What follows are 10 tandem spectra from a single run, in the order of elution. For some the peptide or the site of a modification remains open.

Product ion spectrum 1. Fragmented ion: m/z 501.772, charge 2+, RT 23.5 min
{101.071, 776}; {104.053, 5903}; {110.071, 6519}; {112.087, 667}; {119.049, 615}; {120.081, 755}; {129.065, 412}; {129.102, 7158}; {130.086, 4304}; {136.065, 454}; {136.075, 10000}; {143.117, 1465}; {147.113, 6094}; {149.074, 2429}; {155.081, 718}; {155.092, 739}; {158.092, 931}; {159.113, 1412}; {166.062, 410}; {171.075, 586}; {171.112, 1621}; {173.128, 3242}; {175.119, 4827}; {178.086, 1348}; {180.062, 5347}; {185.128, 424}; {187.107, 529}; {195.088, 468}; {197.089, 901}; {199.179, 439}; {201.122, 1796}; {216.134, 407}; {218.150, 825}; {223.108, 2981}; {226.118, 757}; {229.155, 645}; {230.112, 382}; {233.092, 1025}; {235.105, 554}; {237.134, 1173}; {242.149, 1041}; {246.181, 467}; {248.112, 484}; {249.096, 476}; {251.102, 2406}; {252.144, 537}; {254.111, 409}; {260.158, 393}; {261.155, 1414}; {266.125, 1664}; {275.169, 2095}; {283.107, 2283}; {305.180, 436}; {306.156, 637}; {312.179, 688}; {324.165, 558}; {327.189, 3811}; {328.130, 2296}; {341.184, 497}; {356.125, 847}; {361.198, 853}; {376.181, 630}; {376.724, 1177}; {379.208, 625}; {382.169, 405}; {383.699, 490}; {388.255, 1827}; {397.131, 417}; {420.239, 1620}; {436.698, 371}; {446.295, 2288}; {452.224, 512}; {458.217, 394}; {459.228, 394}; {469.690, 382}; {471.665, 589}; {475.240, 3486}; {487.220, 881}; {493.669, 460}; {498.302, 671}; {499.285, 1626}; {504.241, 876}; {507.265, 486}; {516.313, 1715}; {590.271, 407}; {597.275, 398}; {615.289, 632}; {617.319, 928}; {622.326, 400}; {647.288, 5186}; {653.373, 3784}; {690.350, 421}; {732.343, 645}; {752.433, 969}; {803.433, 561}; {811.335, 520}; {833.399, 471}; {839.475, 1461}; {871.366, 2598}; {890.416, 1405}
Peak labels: y1 +K (147.113), y2 +A (218.150), y3 +G (275.169), y4 +I (388.255), y5 +Q (516.313), y6 +H (653.373), y6²⁺ (327.189), y7 +V (752.433), y7²⁺ (376.724), y8 +S (839.475), y8²⁺ (420.239), b2 +YS (251.102), b5 +VHQ (615.289), y1-H2O (129.102), y1-NH3 (130.086), y2-NH3 (201.122), y5-NH3 (499.285), b2-H2O (233.092), b5-H2O (597.275), a2 (223.108), int IGA (242.149), int SVH-H2O (306.156), int SVH (324.165), int HQI (379.208), int SVHQ (452.224), Imm-Q (101.071), Imm-H (110.071), Imm-Y (136.075)
Assignment: YSVHQIGAK (prob. 0.99)
Calculated mass: 1001.5294 Da

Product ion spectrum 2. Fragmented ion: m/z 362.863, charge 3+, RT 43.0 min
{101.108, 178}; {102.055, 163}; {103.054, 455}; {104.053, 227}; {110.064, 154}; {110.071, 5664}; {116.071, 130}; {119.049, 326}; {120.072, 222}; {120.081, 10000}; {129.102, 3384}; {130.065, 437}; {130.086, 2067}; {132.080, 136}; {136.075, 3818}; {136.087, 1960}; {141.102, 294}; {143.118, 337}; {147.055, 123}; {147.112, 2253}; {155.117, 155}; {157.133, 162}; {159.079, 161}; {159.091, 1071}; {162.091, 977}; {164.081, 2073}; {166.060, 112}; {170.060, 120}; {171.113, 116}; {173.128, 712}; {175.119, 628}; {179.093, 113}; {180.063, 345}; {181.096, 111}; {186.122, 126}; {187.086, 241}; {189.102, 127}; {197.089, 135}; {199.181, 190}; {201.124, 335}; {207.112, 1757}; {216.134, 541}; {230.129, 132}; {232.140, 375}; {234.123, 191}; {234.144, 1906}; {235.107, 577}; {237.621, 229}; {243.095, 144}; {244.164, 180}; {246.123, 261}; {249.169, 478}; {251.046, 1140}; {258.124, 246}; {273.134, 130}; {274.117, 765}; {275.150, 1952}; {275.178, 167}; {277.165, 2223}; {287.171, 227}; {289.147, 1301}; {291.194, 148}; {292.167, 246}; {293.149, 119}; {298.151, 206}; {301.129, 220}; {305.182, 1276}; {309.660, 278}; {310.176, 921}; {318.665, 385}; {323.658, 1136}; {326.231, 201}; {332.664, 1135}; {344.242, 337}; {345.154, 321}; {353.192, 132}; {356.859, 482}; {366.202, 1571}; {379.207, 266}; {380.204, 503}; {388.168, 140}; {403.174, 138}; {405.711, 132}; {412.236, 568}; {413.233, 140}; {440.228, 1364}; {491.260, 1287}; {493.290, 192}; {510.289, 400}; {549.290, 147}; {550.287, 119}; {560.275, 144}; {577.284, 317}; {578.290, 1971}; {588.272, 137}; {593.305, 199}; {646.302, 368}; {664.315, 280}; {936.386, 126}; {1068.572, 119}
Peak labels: y1 +K (147.112), y2 +Y (310.176), y4 +SL (510.289), y6²⁺ +YH (405.711), b1 +(+26.02)-H (164.081), b2 +L (277.165), b3 +Y (440.228), b4 +H (577.284), b4²⁺ (289.147), b5 +S (664.315), b5²⁺ (332.664), y1-H2O (129.102), y1-NH3 (130.086), y2-H2O (292.167), y2-NH3 (293.149), b5-H2O (646.302), b5-H2O²⁺ (323.658), b6-H2O²⁺ (380.204), a1 (136.087), a2 (249.169), a3 (412.236), a4 (549.290), precursor-H2O³⁺ (356.859), int SL-CO (173.128), int SL (201.124), int YH-CO (273.134), int YH (301.129), Imm-K (101.108), Imm-H (110.071), Imm-Y (136.075)
Assignment: (+26.02)-HLYHSLYK (prob. 0.85)
Calculated mass: 1085.5658 Da

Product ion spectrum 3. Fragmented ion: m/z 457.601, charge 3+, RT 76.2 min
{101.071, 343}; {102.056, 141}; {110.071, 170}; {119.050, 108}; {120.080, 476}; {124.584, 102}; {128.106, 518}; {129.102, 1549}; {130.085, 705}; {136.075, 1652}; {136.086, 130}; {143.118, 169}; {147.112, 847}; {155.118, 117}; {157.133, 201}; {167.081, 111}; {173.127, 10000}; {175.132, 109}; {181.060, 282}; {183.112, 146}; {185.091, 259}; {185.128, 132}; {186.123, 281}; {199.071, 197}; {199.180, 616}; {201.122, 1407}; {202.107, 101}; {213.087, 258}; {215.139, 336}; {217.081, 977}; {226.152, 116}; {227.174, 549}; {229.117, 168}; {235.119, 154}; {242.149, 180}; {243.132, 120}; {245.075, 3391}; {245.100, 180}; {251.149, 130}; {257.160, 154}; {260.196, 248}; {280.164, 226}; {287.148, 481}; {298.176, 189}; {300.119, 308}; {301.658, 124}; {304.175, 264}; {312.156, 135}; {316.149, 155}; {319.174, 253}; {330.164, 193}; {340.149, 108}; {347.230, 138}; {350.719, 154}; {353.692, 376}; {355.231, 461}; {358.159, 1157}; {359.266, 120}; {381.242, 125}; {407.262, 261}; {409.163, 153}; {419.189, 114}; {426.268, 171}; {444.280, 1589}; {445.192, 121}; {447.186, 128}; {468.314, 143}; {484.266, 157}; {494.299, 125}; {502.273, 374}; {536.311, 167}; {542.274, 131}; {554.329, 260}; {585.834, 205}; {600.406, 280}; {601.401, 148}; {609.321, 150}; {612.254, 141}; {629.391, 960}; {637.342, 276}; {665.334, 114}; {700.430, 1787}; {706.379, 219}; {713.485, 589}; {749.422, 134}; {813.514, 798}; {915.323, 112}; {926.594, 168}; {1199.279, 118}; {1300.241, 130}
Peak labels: y1 +K (147.112), y6 (629.391), y7 +A (700.430), y7²⁺ (350.719), y8 +I (813.514), y8²⁺ (407.262), y9 +I (926.594), y11²⁺ +DE (585.834), b2 +SL (201.122), b3 +D (316.149), b4 +E (445.192), y1-H2O (129.102), y1-NH3 (130.085), b2-H2O (183.112), a2 (173.127), int IA-CO (157.133), int IA (185.128), int II-CO (199.180), int EI-CO (215.139), int DE-CO (217.081), int II (227.174), int LD (229.117), int EI (243.132), int DE (245.075), int LDE-H2O (340.149), int LDE (358.159), Imm-E (102.056)
Assignment: SLDEIIASK(+14.02)PGVK (prob. 0.75)

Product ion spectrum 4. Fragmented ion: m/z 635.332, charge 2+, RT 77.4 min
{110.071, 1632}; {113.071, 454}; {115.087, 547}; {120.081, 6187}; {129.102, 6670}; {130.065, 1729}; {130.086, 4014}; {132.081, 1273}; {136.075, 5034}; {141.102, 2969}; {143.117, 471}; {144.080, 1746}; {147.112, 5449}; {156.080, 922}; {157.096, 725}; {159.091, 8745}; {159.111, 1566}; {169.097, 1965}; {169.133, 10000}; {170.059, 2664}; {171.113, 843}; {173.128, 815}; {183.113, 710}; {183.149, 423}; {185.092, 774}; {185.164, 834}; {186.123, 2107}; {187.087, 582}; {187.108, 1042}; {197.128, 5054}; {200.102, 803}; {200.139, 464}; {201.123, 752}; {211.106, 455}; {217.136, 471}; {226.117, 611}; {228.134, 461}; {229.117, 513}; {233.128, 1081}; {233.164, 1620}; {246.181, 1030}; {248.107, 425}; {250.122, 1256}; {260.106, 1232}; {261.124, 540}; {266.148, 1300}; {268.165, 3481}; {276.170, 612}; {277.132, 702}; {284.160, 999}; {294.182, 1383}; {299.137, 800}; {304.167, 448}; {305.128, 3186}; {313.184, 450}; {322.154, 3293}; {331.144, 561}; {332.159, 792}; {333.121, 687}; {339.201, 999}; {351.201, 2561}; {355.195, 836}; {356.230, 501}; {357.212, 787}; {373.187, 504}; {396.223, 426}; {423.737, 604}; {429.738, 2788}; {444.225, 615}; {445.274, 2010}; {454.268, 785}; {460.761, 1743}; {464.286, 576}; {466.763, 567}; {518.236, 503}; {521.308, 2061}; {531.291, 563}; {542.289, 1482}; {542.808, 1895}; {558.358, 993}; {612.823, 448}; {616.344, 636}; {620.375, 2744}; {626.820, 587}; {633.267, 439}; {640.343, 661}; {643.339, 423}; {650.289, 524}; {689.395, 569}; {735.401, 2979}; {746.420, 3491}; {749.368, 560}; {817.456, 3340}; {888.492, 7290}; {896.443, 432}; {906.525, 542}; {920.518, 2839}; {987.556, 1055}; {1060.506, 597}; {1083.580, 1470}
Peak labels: y1 +K (147.112), y2 +F (294.182), y3 +G (351.201), y4 +L (464.286), y5 +G (521.308), y6 +V (620.375), y7 +D (735.401), y8 +K(+57.02) (920.518), y8²⁺ (460.761), y9 +Y (1083.580), y9²⁺ (542.289), b4 (650.289), b5 +V (749.368), y1-H2O (129.102), y1-NH3 (130.086), y2-H2O (276.170), b3-NH3 (518.236), b4-NH3 (633.267), a2 (322.154), precursor-NH3²⁺ (626.820), int GLG (228.134), Imm-F (120.081), Imm-Y (136.075), Imm-W (159.091)
Assignment: WYK(+57.02)DVGLGFK (prob. 0.75)

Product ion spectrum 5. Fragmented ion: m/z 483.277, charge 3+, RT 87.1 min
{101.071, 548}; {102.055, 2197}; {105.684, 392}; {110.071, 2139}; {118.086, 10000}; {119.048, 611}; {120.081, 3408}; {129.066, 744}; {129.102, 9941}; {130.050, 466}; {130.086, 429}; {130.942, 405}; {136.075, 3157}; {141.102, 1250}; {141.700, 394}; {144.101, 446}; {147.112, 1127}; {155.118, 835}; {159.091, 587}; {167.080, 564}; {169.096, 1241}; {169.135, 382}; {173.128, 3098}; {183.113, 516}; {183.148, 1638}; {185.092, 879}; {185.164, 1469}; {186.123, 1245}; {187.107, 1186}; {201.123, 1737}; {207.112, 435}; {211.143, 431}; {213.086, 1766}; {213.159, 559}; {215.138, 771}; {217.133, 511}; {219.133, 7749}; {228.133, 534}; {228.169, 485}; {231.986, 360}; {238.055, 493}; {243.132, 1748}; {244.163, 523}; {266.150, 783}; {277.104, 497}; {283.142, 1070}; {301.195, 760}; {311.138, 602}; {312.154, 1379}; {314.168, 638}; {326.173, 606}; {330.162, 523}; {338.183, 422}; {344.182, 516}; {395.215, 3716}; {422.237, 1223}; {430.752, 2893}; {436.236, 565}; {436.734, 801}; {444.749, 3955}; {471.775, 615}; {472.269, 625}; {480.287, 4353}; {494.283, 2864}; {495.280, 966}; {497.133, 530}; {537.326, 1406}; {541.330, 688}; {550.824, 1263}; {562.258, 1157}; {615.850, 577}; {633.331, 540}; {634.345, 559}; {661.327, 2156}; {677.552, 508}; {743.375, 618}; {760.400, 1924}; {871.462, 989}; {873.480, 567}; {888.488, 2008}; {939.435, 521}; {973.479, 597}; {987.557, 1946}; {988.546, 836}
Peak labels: y1 +V (118.086), y2 +T (219.133), b2 +KV (228.169), b7²⁺ (395.215), b8 +V (888.488), b8²⁺ (444.749), b9 +V (987.557), b9²⁺ (494.283), b10²⁺ +L (550.824), y2-H2O (201.123), y3-H2O (330.162), b2-NH3 (211.143), b8-NH3 (871.462), b8-NH3²⁺ (436.236), int DVV (314.168), int LET (344.182), Imm-E (102.055), Imm-F (120.081)
Assignment: KVGGFK(+57.02)DVVLETV (prob. 0.60); KVGGFKD(+57.02)VVLETV (prob. 0.05); K(+57.02)VGGFKDVVLETV (prob. 0.05)

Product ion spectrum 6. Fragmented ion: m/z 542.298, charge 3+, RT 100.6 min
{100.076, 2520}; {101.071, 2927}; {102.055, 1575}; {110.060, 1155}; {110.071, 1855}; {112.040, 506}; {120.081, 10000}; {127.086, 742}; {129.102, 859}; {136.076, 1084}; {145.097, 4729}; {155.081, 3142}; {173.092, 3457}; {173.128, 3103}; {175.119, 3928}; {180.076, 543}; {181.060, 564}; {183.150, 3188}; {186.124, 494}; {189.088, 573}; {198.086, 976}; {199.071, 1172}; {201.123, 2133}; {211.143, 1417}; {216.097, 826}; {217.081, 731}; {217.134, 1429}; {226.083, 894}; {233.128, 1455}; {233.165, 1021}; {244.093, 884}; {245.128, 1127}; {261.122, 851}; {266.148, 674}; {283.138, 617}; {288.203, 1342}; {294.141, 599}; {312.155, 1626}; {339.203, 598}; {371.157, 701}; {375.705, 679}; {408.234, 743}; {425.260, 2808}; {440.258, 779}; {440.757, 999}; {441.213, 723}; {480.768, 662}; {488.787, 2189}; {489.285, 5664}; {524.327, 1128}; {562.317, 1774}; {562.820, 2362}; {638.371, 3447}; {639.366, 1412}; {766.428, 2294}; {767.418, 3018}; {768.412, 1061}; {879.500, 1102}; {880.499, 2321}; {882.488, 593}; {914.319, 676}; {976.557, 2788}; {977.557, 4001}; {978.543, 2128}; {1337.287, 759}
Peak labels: y1 +R (175.119), y2 +I (288.203), y3 +H (425.260), y4 +V (524.327), y5 +N (638.371), y6 +Q(+0.98) (767.418), y7 +L (880.499), y7²⁺ (440.757), y8 +P (977.557), y8²⁺ (489.285), y9²⁺ +F (562.820), b2 +AT (173.092), y3-NH3 (408.234), y6-NH3²⁺ (375.705), y8-NH3²⁺ (480.768), y13-H2O²⁺ (768.412), b2-H2O (155.081), b3-H2O (283.138), b4-NH3 (371.157), a2 (145.097), int SI-CO (173.128), int PL-CO (183.150), int QS-H2O (198.086), int SI (201.123), int PL (211.143), int QS (216.097), int FP-CO (217.134), int Q(+0.98)N (244.093), int FP (245.128), Imm-Q (101.071), Imm-H (110.071), Imm-F (120.081)
Assignment: ATQSIFPLQ(+0.98)NVHIR (prob. 0.75); ATQSIFPLQN(+0.98)VHIR (prob. 0.20)

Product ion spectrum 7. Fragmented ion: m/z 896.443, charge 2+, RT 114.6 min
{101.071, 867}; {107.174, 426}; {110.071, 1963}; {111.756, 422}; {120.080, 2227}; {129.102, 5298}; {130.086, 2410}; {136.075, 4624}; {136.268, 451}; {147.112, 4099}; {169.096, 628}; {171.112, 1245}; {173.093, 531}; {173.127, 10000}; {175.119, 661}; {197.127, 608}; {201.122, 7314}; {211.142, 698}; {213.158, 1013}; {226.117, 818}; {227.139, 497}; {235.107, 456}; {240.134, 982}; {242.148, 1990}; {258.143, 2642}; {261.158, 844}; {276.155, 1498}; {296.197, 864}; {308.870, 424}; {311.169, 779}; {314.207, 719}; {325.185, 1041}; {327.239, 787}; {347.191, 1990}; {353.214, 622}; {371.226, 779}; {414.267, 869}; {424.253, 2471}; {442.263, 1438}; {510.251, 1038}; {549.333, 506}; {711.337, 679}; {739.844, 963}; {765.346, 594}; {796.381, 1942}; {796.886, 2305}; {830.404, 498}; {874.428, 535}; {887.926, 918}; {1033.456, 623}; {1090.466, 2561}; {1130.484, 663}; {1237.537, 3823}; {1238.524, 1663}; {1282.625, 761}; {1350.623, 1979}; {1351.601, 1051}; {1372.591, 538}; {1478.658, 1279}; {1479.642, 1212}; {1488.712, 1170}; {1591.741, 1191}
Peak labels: -
Assignment: unknown

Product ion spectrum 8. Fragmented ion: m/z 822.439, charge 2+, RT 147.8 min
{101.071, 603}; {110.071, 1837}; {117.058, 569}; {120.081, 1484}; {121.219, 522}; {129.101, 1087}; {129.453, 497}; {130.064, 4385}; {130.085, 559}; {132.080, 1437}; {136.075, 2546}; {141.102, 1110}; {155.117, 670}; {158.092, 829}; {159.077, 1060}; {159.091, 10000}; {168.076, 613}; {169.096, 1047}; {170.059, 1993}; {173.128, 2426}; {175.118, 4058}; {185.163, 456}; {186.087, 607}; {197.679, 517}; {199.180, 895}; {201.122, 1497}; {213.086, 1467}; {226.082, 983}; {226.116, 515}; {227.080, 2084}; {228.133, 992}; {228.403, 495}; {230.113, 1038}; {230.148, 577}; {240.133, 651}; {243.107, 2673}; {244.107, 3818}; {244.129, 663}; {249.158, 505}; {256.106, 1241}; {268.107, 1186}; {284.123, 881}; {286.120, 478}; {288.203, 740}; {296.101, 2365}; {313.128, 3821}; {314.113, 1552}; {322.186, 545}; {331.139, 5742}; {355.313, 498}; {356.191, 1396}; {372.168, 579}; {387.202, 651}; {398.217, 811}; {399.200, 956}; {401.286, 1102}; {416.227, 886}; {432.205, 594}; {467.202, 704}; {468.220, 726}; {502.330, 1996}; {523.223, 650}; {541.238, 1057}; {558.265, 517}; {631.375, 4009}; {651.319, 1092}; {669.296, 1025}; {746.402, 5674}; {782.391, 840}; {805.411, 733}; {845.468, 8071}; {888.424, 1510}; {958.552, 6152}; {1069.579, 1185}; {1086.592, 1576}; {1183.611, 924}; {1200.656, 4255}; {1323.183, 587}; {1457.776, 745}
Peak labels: y1 +R (175.118), y2 +L (288.203), y3 +L (401.286), y5 +E(+14.02)S (631.375), y6 +D (746.402), y7 +V (845.468), y8 +L (958.552), y10 +NQ (1200.656), y13 +GSI (1457.776), b2 +WG (244.107), b3 +S (331.139), b5 +IN (558.265), y1-NH3 (158.092), y9-NH3 (1069.579), b3-H2O (313.128), b5-NH3 (541.238), b6-NH3 (669.296), int SI-CO (173.128), int SI (201.122), int IN (228.133), int NQ (243.107), int INQ (356.191), Imm-Q (101.071), Imm-W (159.091)
Assignment: WGSINQLVDE(+14.02)SLLR (prob. 0.50)

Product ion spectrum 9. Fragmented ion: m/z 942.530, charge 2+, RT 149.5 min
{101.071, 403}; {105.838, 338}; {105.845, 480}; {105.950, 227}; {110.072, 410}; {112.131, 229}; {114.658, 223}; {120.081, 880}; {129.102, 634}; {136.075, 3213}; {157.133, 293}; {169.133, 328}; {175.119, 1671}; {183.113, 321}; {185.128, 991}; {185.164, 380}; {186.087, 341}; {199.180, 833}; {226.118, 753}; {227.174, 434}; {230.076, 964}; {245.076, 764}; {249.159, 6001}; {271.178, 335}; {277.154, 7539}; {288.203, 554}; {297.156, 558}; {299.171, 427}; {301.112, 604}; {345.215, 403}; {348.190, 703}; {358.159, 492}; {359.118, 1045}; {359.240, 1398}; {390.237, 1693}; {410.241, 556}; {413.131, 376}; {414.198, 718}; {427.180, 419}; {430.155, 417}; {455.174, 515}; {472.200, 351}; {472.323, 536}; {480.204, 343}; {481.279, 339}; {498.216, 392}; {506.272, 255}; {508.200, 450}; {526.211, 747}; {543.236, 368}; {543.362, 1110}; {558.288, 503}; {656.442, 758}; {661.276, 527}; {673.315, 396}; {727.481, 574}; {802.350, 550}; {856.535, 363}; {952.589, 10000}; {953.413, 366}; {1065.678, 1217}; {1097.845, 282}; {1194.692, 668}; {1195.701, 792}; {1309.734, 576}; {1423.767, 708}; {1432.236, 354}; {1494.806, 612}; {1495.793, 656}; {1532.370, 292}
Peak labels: y1 +R (175.119), y2 +I (288.203), y3 +A (359.240), y4 +L (472.323), y5 +A (543.362), y6 +L (656.442), y7 +A (727.481), y9 +PQ (952.589), y10 +L (1065.678), y12 +N(+0.98)E (1309.734), y13 +N (1423.767), y14 +A (1494.806), b2 +IY (277.154), b3 +L (390.237), y2-NH3 (271.178), b5-NH3 (558.288), b6-NH3 (673.315), b7-NH3 (802.350), a2 (249.159), int LA-CO (157.133), int LA (185.128), int AN (186.087), int PQ (226.118), int NN(+0.98) (230.076), int N(+0.98)E (245.076), int PQA (297.156), int LAN (299.171), int ANN(+0.98) (301.112), int YLA (348.190), int N(+0.98)EL (358.159), int NN(+0.98)E (359.118), int LPQA (410.241), int LANN(+0.98) (414.198), int ANN(+0.98)E (430.155), int NN(+0.98)EL (472.200), int PQALA (481.279), Imm-Q (101.071), Imm-Y (136.075)
Assignment: IYLANN(+0.98)ELPQALALAIR (prob. 0.75); IYLAN(+0.98)NELPQALALAIR (prob. 0.10)

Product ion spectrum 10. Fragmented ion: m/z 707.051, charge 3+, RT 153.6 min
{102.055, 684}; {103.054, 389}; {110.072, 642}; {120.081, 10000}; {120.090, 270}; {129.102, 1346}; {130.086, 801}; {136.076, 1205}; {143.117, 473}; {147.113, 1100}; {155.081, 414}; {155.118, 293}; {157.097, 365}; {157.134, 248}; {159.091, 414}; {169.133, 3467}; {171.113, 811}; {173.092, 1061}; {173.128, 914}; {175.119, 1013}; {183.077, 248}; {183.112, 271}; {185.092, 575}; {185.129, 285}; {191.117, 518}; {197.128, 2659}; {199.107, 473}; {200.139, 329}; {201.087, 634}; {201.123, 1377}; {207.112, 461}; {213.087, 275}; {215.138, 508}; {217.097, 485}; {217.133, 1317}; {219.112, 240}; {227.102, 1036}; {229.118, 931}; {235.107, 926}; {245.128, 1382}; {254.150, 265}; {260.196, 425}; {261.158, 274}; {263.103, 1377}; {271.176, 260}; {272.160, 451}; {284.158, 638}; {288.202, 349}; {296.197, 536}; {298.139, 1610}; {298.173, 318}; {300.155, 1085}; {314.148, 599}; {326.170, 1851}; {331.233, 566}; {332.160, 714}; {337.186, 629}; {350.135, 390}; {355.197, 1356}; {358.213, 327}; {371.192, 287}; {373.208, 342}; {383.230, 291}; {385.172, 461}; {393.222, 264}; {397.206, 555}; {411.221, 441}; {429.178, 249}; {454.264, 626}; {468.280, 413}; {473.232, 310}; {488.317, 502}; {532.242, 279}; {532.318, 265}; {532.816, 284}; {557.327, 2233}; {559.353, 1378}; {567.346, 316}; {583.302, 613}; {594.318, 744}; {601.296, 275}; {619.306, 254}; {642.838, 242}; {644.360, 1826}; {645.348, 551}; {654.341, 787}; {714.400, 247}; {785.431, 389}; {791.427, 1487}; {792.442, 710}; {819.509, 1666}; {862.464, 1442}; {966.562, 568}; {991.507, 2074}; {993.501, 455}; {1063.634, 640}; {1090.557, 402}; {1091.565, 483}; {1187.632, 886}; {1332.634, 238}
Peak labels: -
Assignment: unknown

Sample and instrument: The sample was prepared from Saccharomycopsis capsularis. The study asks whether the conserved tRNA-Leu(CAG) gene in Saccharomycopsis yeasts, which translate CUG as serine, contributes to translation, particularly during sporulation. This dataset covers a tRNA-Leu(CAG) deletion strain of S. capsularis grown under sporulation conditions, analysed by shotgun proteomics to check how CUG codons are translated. Cells scraped from YM agar after 24 days; Preomics iST lysis, LysC/trypsin digestion, optional iST fractionation; C18 nanoLC (60 or 180 min gradient) on Q Exactive, data-dependent top-12 HCD. The sample: strain: NRRL Y-17639; genotype: tRNA-Leu(CAG) deletion; material: cells; treatment: sporulation condition; medium: YM agar; time: 24 days at 25 °C. The digesting enzyme was trypsin. How were the spectra acquired? On Q Exactive, using HCD.